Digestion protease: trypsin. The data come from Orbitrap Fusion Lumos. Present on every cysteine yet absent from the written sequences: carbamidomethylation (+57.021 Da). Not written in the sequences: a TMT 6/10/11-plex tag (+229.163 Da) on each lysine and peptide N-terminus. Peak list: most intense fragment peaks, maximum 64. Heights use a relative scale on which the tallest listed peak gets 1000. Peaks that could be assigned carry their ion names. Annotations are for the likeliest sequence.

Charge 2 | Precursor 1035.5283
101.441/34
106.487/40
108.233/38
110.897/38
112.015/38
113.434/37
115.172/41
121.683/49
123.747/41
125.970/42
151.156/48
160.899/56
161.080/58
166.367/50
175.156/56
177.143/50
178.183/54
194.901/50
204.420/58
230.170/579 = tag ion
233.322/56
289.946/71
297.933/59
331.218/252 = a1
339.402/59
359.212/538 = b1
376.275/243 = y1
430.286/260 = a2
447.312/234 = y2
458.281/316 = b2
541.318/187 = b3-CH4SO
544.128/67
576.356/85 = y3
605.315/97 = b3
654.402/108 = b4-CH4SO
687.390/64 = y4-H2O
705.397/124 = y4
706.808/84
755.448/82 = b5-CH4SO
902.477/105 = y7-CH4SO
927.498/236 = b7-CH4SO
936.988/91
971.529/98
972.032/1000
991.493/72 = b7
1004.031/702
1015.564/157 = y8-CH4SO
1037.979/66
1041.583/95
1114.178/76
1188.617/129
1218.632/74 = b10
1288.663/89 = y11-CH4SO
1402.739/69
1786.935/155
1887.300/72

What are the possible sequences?
EVM(ox)LTGDLGGM(ox)EEAK
ID confidence: 99%

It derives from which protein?
Fibronectin type III domain-containing protein 3B (Fndc3b, Q6NWW9), residues 1157 to 1171.

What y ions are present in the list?
y1, y2, y3 and y4.

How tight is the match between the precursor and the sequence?
The m/z calculates to 1035.5286, so the error is -0.3 ppm.

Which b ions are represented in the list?
b1, b2, b3, b7 and b10.